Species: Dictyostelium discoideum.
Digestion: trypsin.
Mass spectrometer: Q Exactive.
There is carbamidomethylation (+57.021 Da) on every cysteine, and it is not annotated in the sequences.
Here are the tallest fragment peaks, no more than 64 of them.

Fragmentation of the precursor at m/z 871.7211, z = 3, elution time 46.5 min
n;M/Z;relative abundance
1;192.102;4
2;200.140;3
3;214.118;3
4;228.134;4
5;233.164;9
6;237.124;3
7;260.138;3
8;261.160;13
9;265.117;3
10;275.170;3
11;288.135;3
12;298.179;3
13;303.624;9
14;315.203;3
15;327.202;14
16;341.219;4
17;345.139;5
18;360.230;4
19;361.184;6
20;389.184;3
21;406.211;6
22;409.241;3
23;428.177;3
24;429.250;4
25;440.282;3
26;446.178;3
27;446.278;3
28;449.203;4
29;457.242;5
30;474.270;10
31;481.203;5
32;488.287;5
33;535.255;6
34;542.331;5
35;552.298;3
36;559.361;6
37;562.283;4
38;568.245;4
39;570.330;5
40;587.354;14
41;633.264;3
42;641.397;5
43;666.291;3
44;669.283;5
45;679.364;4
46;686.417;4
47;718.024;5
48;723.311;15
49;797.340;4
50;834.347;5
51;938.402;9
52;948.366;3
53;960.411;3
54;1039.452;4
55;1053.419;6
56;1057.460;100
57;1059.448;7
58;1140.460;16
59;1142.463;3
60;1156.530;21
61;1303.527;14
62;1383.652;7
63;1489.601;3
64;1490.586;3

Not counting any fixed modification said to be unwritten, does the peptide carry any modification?
Modifications to report: none.

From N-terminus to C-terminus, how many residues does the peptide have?
It contains 22 residues.

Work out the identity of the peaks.
y10 = 1140.46 | y6 = 723.31 | y11 = 1303.53 | y8 = 938.40 | y4 = 535.26 | y9 = 1053.42 | y3 = 406.21 | y7-NH3 = 834.35 | int TDQ = 345.14 | b5-H2O = 562.28 | b6 = 679.36 | b4-H2O = 449.20 | y3-NH3 = 389.18 | y2 = 275.17 | b2 = 265.12 | y5 = 666.29 | a2 = 237.12 | y12 = 1489.60

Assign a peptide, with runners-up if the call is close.
YTTTLVTDQTWYSDSQGMEMQK, probability 99%
Looks chimeric with: LFVNLVPYQTSSCSK/2 at m/z 871.94, with b2 = 261.16 | b3 = 360.23 | b4 = 474.27 | y4 = 481.20 | b5 = 587.35 | y6 = 669.28 | b6 = 686.42 | y7 = 797.34 | y8 = 960.41 | y9 = 1057.46 | y10 = 1156.53 | y12 = 1383.65